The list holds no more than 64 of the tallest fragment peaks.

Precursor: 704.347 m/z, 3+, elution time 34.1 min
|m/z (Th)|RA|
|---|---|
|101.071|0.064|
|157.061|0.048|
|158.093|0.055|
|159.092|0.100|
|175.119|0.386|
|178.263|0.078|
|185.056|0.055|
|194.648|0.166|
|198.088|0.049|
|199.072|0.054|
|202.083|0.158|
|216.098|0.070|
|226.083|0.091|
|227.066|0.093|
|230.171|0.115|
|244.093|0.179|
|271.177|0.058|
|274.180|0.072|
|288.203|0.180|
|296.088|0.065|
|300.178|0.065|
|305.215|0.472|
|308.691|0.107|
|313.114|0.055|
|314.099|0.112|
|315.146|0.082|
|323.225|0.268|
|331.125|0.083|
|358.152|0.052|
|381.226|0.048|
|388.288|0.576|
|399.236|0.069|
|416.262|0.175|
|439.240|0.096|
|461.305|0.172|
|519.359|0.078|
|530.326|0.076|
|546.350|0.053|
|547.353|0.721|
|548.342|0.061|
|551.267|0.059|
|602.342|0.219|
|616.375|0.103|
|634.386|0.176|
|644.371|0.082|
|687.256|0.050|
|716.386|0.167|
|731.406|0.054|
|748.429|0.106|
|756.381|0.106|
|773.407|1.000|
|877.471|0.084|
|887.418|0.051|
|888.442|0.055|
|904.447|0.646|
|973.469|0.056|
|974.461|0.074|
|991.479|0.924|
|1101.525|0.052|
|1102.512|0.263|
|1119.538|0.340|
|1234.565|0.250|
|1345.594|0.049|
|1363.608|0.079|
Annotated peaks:
* 175.12 = y1 +R
* 288.20 = y2 +I
* 416.26 = y3 +Q
* 602.34 = y4 +W
* 716.39 = y5 +N
* 773.41 = y6 +G
* 904.45 = y7 +M
* 991.48 = y8 +S
* 1119.54 = y9 +Q
* 1234.57 = y10 +D
* 1363.61 = y11 +E
* 547.35 = b2 +NK(tmtpro)
* 274.18 = b2(2+)
* 634.39 = b3 +S
* 748.43 = b4 +N
* 877.47 = b5 +E
* 439.24 = b5(2+)
* 158.09 = y1-NH3
* 271.18 = y2-NH3
* 399.24 = y3-NH3
* 756.38 = y6-NH3
* 887.42 = y7-NH3
* 973.47 = y8-H2O
* 974.46 = y8-NH3
* 1101.53 = y9-H2O
* 1102.51 = y9-NH3
* 551.27 = y9-H2O(2+)
* 1345.59 = y11-H2O
* 530.33 = b2-NH3
* 616.38 = b3-H2O
* 308.69 = b3-H2O(2+)
* 731.41 = b4-NH3
* 519.36 = a2
* 198.09 = int. QS-H2O
* 202.08 = int. SN
* 216.10 = int. QS
* 226.08 = int. NE-H2O
* 244.09 = int. NE
* 313.11 = int. SNE-H2O
* 315.15 = int. WQ
* 331.13 = int. SNE
* 358.15 = int. GNW
* 101.07 = Imm-Q
* 159.09 = Imm-W
* 305.22 = intact tag
Matches:
1. NK(tmtpro)SNEDQSMGNWQIR 99%
Share of listed intensity explained: 79%
Bonds covered: 13 of 14
Residues whose order the peaks leave open: N1-K2

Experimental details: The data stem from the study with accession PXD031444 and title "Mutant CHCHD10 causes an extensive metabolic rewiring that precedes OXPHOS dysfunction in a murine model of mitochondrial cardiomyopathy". Organism: Mus musculus. Sample conditions: material: heart. Proteins were cut into peptides with trypsin. Acquired on Orbitrap Fusion Lumos with HCD.